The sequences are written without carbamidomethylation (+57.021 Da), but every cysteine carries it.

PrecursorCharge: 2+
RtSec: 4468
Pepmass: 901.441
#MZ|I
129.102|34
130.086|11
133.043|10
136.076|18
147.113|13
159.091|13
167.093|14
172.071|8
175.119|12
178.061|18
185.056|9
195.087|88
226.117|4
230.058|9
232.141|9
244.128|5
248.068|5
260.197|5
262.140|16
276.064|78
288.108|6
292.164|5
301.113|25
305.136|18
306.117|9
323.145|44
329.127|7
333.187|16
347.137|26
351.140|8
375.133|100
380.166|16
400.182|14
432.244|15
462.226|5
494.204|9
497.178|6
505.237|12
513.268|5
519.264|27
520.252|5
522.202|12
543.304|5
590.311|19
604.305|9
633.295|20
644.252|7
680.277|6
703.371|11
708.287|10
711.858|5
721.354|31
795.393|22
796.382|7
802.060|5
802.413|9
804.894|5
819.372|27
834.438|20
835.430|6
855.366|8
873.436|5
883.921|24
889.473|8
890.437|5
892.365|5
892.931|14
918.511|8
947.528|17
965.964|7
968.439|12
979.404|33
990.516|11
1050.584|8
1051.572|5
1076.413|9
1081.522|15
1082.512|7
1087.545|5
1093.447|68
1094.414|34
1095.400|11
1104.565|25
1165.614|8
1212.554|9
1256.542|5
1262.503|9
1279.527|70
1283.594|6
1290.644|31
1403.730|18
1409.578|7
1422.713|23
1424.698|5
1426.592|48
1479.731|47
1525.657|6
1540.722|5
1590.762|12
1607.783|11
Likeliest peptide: GHQGPCAFLIMASGLDK
Estimated probability: 0.99
Formula: C78H124N22O23S2 | Bond coverage: 13 of 16 | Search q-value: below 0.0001 | Measured neutral mass: 1800.867 Da | Residues the ladder does not order: G1-H2, P5-C6, G14-L15
Fragment assignments:
147.113 → y1
262.140 → y2
432.244 → y4
590.311 → y6
721.354 → y7
834.438 → y8
947.528 → y9
1165.614 → y11
1422.713 → y13
711.858 → y13^2
1479.731 → y14
1607.783 → y15
195.087 → b2
323.145 → b3
380.166 → b4
708.287 → b7
968.439 → b9
1081.522 → b10
1212.554 → b11
1283.594 → b12
1540.722 → b15
129.102 → y1-H2O
130.086 → y1-NH3
244.128 → y2-H2O
1590.762 → y15-NH3
795.393 → y15-H2O^2
305.136 → b3-H2O
306.117 → b3-NH3
633.295 → b12-H2O^2
819.372 → b16-H2O^2
167.093 → a2
892.931 → precursor-NH3^2
329.127 → internal PCA
347.137 → internal MASG
133.043 → imm C(cam)
Probably mixed in: CDVFWNCWNGEASR [z=2] - y1 175.119, b2 276.064, y3 333.187, b3 375.133, y4 462.226, b4 522.202, y8 979.404, y9 1093.447, y10 1279.527, y11 1426.592, y12 1525.657

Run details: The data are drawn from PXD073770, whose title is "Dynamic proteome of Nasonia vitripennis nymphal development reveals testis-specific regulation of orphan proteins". The biological material was derived from Nasonia vitripennis. For digestion, trypsin was used. MS/MS acquired on Q Exactive HF.